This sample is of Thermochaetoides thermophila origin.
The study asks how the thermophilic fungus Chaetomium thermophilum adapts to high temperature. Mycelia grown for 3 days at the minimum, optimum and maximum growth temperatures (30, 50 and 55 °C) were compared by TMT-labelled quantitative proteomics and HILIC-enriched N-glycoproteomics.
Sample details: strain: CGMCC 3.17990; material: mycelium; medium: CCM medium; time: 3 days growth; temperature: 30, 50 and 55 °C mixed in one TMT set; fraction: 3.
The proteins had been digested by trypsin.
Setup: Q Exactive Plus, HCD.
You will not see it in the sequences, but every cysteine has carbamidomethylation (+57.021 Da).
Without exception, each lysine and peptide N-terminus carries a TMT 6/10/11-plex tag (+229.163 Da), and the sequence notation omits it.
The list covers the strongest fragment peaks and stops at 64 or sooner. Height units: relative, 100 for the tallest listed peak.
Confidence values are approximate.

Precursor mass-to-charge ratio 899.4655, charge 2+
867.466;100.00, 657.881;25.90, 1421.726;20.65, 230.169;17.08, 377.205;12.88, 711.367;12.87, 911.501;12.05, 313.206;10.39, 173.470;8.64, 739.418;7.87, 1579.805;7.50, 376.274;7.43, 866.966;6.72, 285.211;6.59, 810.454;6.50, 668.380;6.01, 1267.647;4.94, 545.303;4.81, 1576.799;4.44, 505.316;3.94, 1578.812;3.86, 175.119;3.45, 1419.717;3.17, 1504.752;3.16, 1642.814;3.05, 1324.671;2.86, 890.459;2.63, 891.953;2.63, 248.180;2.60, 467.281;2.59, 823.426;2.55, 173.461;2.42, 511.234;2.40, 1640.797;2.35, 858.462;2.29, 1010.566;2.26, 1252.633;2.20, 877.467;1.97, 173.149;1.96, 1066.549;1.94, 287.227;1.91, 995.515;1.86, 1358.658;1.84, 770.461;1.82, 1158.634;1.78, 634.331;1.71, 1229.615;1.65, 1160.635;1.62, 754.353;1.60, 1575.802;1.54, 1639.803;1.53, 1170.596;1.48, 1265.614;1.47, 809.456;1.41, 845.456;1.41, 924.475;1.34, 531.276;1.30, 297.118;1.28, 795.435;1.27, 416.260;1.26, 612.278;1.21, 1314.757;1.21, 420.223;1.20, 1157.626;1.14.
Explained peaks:
  376.274 y1+ +K
  505.316 y2+ +E
  668.380 y3+ +Y
  739.418 y4+ +A
  810.454 y5+ +A
  911.501 y6+ +T
  1010.566 y7+ +V
  1170.596 y8+ +C
  1267.647 y9+ +P
  634.331 y9++
  1324.671 y10+ +G
  1421.726 y11+ +P
  711.367 y11++
  377.205 b1+ +M(ox)
  531.276 b3+ +PG
  467.281 b3-CH4SO+
  823.426 b6-CH4SO+
  924.475 b7-CH4SO+
  995.515 b8-CH4SO+
  1066.549 b9-CH4SO+
  1229.615 b10-CH4SO+
  1358.658 b11-CH4SO+
  867.466 precursor-CH4SO++
  890.459 precursor-H2O++
  511.234 int PGPCV
  612.278 int PGPCVT
  230.169 cleaved tag
Possible peptides:
  M(ox)PGPCVTAAYEK 99%
Modified residues: oxidation on M1 | Elemental formula: C73[13C]8H130N16[15N]2O23S2 | Monoisotopic mass: 1796.9207 Da | Explained intensity: 64% | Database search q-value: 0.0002 | Organism: Chaetomium thermophilum | Residues the ladder does not order: none